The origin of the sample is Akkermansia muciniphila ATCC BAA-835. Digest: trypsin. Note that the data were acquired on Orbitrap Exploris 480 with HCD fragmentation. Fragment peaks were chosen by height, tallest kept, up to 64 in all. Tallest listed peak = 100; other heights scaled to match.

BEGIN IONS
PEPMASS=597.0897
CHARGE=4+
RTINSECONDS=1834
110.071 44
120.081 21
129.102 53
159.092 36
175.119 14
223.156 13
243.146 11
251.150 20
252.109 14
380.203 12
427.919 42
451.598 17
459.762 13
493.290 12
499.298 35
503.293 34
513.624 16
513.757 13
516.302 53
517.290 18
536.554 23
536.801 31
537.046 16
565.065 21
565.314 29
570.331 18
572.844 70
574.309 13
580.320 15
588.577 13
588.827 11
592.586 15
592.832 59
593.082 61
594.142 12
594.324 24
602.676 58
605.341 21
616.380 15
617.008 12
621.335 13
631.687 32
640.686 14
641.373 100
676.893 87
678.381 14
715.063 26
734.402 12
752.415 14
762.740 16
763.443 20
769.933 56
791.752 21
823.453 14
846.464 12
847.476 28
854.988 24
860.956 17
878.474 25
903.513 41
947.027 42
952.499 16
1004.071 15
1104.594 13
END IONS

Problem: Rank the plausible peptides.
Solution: KNHLSPGLWAHLIQLSGTTRR, probability 0.99

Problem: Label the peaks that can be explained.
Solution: 110.071 [imm(H)], 159.092 [imm(W)], 175.119 [y1], 223.156 [int(HL-CO)], 243.146 [b2], 251.150 [int(HL)], 252.109 [int(NH)], 380.203 [b3], 427.919 [y11+++], 451.598 [y12+++], 459.762 [y8++], 493.290 [b4], 513.624 [y13+++], 516.302 [y9++], 536.554 [y19++++], 536.801 [y19++++ isotope], 565.065 [y20++++], 565.314 [y20++++ isotope], 570.331 [b15+++], 572.844 [y10++], 580.320 [b5], 592.586 [precursor-H2O++++], 592.832 [precursor-NH3++++], 593.082 [precursor-NH3++++ isotope], 602.676 [y16+++], 621.335 [b11++], 631.687 [y17+++], 641.373 [y11++], 676.893 [y12++], 715.063 [y19+++], 734.402 [b7], 769.933 [y13++], 847.476 [b8], 854.988 [b15++], 903.513 [y16++], 947.027 [y17++], 1104.594 [b10]